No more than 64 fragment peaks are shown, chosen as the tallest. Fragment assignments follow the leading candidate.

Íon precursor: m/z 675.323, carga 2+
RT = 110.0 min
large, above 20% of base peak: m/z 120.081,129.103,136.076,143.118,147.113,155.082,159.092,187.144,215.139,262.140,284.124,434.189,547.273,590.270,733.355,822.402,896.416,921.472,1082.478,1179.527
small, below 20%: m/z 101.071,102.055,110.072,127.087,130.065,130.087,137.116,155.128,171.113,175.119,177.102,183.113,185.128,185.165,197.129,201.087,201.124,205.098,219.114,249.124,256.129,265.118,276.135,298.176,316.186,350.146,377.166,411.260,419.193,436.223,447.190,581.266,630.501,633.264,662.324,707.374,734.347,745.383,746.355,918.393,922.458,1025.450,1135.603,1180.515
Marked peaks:
147.11,y1+ +K
262.14,y2+ +D
377.17,y3+ +N[+0.9840]
434.19,y4+ +G
547.27,y5+ +L
733.36,y6+ +W
896.42,y7+ +Y
1025.45,y8+ +E
1082.48,y9+ +G
1179.53,y10+ +P
590.27,y10++
171.11,b2+ +GL
129.10,y1-H2O+
130.09,y1-NH3+
581.27,y10-H2O++
436.22,b5-H2O+
143.12,a2+
127.09,PG-CO internal
155.08,PG internal
284.12,PGE internal
447.19,PGEY internal
633.26,PGEYW internal
746.36,PGEYWL internal
102.06,immonium E
136.08,immonium Y
159.09,immonium W
ID: GLPGEYWLGN[+0.9840]DK
Conf.: high
Backbone bonds with an ion: 10 of 11 | Protein: Fibrinogen beta chain (FGB, P02675) | Residues: 317-328 | Taxon: Homo sapiens | Precursor neutral mass: 1348.631 Da | Stretches of unproven order: G1-L2

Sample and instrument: Derived from Homo sapiens. Recorded for this sample: material: formalin-fixed paraffin-embedded tumor tissue; clinical group: diffuse large B-cell lymphoma; mixed: patient tumor and super-SILAC cell line standard; extract: tryptic peptides, strong anion exchange fractionation. Fragmentation method: HCD.